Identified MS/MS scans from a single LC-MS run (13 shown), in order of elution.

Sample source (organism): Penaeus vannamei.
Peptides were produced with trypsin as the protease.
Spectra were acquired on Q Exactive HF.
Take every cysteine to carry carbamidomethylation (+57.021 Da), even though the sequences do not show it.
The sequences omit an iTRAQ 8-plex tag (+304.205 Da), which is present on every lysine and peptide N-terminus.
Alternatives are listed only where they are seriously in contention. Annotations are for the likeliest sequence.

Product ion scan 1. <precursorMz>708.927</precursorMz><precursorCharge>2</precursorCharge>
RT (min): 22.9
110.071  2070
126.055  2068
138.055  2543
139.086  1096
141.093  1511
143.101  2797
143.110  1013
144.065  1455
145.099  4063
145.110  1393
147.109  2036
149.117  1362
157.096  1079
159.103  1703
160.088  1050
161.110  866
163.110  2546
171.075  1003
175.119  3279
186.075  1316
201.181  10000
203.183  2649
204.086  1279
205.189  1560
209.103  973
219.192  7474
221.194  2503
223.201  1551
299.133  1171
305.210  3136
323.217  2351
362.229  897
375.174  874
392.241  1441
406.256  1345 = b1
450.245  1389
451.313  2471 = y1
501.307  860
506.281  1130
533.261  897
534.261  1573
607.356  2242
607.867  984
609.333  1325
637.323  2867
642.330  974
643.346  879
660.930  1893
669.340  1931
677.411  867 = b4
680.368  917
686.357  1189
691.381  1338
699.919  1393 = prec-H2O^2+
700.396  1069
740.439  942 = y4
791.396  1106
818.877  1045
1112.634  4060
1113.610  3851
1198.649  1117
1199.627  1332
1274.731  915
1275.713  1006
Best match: TGTITTSK - 90%
PTMs: only the fixed ones
Theoretical neutral mass: 1415.8445 Da

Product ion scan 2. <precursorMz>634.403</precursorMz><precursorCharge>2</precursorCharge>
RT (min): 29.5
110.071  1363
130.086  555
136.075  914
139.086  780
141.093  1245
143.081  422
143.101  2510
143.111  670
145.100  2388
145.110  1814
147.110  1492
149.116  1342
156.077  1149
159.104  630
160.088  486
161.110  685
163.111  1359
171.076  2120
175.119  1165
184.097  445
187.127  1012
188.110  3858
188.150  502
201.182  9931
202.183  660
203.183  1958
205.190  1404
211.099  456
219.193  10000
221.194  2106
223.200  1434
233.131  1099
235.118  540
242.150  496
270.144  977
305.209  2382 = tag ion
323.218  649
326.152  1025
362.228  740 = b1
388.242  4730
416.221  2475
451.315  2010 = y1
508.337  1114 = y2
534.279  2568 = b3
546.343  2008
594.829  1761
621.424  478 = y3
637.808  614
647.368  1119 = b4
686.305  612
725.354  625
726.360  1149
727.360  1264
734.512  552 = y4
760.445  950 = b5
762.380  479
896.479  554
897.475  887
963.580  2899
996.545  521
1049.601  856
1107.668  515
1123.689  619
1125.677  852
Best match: GGDILGK - 90%
PTMs: only the fixed ones
Theoretical neutral mass: 1266.7757 Da

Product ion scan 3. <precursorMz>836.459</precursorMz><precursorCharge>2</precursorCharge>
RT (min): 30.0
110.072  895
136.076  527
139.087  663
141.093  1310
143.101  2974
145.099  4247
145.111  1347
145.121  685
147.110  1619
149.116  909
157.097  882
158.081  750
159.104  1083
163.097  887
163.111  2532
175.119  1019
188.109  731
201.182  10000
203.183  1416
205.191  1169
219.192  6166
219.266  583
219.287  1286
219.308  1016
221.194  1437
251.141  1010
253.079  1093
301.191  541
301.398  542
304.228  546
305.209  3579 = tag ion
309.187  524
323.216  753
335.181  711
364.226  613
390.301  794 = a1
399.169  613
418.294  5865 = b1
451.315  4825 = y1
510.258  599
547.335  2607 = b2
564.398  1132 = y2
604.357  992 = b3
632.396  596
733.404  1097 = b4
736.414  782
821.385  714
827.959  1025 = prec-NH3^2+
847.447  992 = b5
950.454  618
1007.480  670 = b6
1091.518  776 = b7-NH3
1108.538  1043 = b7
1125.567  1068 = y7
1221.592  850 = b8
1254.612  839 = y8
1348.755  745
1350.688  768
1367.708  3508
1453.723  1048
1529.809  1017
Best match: LEGENCTLK - 99%
PTMs: only the fixed ones
Theoretical neutral mass: 1670.9123 Da

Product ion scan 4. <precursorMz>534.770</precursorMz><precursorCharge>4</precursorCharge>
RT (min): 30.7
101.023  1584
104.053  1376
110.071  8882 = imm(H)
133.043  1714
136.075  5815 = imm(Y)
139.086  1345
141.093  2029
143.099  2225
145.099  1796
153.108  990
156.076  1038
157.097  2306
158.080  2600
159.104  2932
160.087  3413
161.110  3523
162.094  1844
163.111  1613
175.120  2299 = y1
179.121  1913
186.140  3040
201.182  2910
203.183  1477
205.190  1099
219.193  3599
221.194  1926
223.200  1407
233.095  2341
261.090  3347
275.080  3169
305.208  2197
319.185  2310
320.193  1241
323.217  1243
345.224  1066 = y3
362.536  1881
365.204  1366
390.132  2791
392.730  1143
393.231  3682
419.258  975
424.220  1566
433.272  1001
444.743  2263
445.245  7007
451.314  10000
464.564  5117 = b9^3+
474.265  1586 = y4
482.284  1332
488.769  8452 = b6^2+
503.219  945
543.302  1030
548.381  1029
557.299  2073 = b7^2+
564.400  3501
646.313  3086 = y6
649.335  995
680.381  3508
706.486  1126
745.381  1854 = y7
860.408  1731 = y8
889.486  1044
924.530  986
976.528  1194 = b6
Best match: RGTLEDHYDVGDELGR - 99%
PTMs: only the fixed ones
Theoretical neutral mass: 2135.0550 Da

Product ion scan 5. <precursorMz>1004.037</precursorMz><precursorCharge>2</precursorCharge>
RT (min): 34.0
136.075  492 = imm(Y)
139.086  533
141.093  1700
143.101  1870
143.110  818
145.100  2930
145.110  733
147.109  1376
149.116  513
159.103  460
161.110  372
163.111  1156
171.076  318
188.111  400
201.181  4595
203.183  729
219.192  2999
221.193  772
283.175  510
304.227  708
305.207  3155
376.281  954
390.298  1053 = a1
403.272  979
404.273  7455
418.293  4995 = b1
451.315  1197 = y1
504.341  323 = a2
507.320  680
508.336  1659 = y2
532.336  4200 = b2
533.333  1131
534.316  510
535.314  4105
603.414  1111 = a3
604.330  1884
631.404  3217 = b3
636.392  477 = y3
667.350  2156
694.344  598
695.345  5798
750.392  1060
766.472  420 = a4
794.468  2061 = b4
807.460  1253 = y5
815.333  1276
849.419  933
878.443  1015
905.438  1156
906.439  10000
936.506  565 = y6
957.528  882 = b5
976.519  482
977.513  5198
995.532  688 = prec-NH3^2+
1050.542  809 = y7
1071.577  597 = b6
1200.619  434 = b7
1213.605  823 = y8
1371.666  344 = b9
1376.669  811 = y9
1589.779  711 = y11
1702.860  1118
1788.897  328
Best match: INVYYNEGNQGK - 99%
PTMs: only the fixed ones
Theoretical neutral mass: 2006.0683 Da

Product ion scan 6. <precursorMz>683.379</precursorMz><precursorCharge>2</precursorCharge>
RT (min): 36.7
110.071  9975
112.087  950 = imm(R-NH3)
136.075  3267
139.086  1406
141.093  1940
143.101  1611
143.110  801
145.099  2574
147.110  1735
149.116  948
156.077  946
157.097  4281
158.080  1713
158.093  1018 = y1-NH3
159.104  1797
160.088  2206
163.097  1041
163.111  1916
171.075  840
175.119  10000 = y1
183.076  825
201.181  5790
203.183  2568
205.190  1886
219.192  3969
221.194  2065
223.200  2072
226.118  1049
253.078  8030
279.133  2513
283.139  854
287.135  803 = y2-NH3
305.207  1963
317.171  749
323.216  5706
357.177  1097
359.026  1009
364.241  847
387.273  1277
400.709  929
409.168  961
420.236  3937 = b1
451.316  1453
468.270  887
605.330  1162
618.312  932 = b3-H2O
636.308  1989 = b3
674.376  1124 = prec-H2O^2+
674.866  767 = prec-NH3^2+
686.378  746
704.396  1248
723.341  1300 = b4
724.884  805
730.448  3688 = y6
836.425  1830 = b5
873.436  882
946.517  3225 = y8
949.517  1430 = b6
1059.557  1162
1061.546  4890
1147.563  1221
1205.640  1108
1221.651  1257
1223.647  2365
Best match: DTDSLLLER - 99%
PTMs: only the fixed ones
Theoretical neutral mass: 1364.7454 Da

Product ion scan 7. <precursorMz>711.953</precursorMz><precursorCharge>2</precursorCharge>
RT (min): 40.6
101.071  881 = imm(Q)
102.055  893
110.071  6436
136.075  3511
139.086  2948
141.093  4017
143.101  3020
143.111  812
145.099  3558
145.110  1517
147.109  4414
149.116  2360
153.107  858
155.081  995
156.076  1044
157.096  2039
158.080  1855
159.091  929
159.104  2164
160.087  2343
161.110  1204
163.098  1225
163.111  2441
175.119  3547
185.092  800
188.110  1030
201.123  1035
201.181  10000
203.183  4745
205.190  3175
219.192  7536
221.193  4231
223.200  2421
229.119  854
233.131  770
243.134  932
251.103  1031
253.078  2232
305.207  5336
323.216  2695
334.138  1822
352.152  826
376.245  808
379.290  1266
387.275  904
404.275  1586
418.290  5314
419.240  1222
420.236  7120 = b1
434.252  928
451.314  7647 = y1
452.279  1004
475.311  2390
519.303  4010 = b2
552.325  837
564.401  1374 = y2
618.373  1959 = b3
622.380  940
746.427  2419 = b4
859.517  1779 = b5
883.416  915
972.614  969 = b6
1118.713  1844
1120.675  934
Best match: DVVQLIK - 90%
PTMs: only the fixed ones
Theoretical neutral mass: 1421.9067 Da

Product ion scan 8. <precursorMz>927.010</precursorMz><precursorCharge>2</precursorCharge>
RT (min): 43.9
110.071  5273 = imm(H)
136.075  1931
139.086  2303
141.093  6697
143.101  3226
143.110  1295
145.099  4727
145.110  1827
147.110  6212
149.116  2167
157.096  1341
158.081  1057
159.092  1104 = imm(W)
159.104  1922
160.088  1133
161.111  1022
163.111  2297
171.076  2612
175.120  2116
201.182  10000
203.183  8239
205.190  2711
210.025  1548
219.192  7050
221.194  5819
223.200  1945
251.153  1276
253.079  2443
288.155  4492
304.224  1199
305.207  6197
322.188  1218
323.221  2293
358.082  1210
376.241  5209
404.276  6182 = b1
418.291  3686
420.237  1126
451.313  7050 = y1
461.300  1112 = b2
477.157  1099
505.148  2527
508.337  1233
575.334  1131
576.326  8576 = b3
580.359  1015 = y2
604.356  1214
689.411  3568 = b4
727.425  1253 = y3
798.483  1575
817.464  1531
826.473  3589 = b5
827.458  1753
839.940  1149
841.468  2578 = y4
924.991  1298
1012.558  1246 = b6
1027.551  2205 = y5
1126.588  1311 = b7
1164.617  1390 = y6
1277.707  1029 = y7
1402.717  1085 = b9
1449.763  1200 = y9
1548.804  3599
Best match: VGDLHWNFEK - 99%
PTMs: only the fixed ones
Theoretical neutral mass: 1852.0093 Da

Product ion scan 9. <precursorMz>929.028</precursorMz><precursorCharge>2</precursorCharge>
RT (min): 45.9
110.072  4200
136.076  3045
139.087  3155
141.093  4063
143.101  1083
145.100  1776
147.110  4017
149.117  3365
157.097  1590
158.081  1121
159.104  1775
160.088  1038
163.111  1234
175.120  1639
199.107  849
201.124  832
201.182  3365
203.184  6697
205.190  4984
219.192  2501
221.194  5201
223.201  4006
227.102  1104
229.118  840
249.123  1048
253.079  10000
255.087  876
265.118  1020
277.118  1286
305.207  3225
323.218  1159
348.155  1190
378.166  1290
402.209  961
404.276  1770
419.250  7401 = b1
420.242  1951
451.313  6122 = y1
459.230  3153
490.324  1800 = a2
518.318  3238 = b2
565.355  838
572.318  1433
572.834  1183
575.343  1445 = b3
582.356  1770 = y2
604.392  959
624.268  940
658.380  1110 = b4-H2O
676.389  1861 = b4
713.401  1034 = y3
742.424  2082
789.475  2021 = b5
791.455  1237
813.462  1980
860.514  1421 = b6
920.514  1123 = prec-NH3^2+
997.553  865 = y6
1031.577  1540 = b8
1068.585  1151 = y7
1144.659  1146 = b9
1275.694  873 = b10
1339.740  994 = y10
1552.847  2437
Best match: NVGTIAGNLMMK - 99%
PTMs: only the fixed ones
Theoretical neutral mass: 1856.0473 Da

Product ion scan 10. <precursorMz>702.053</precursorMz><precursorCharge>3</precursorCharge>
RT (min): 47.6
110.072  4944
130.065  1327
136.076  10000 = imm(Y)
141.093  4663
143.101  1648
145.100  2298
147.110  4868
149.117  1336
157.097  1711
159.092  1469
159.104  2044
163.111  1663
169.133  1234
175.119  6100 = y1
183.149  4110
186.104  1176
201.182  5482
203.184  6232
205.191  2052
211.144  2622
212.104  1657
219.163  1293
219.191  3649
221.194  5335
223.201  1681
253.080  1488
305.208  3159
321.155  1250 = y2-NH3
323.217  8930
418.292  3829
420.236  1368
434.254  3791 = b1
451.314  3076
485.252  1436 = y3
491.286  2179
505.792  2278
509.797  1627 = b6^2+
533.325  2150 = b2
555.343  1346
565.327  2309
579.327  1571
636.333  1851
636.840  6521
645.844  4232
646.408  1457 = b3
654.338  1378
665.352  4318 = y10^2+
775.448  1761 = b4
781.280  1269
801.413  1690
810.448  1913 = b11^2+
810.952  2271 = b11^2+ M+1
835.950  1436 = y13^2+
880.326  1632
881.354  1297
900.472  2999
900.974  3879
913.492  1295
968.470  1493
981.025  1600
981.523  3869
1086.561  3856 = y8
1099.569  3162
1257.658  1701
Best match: EVLESRPVLYEFYR - 99%
PTMs: only the fixed ones
Theoretical neutral mass: 2103.1307 Da

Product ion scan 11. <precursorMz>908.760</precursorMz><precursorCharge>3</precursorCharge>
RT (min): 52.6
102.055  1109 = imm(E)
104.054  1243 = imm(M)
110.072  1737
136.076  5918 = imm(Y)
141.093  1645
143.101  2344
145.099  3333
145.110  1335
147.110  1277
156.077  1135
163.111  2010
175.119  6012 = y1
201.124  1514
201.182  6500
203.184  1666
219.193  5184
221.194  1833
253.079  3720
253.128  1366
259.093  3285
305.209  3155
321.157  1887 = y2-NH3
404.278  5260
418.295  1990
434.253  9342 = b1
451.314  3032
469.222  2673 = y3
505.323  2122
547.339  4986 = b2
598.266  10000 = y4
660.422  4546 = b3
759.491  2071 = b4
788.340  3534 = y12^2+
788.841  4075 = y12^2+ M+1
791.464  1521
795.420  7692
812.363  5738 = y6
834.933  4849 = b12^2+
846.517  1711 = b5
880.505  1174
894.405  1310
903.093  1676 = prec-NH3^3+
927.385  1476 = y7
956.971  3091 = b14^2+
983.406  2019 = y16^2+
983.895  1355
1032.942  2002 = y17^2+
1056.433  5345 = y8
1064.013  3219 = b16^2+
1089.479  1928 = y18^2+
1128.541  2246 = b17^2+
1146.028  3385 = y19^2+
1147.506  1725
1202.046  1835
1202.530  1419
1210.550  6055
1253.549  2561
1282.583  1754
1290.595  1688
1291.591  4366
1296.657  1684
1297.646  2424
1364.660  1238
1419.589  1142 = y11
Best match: ELLVSMGDRFTDEDVDEMYR - 99%
PTMs: only the fixed ones
Theoretical neutral mass: 2723.2725 Da

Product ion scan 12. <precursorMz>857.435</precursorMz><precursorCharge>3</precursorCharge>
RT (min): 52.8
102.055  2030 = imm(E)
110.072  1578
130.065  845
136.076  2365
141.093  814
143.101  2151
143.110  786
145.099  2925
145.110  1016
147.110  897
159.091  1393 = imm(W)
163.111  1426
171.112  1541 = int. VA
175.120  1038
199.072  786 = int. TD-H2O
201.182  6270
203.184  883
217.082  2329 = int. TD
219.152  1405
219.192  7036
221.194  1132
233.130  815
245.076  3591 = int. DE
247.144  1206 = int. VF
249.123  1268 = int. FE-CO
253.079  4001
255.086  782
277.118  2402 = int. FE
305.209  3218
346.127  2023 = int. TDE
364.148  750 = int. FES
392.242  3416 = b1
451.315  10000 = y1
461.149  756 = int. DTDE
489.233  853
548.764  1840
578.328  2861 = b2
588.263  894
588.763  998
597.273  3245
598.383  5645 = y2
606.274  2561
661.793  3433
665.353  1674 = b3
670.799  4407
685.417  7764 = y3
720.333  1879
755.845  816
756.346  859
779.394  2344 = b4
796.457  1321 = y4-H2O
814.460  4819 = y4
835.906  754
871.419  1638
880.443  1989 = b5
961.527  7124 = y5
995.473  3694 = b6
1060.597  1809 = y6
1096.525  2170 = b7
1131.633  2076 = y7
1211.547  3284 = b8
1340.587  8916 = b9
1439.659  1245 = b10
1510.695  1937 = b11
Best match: SWSNTDTDEVAVFESFK - 99%
PTMs: only the fixed ones
Theoretical neutral mass: 2569.2798 Da

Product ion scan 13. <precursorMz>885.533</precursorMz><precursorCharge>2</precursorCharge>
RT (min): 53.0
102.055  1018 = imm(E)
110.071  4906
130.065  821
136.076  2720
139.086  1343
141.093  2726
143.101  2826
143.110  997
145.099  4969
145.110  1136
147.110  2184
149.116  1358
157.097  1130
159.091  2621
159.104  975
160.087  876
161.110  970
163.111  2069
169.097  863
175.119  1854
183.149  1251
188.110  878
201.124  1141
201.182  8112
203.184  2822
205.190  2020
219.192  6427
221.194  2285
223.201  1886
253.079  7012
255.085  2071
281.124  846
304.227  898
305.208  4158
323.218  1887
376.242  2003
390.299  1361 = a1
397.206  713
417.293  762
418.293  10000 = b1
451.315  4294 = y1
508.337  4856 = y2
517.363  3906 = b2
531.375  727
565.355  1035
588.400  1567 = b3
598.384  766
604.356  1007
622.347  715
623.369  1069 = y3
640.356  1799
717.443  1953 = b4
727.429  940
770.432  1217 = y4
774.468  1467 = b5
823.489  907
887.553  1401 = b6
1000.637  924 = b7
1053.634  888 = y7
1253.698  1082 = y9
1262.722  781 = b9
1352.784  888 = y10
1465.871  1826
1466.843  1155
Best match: LVAEGLLFDGK - 99%
PTMs: only the fixed ones
Theoretical neutral mass: 1769.0548 Da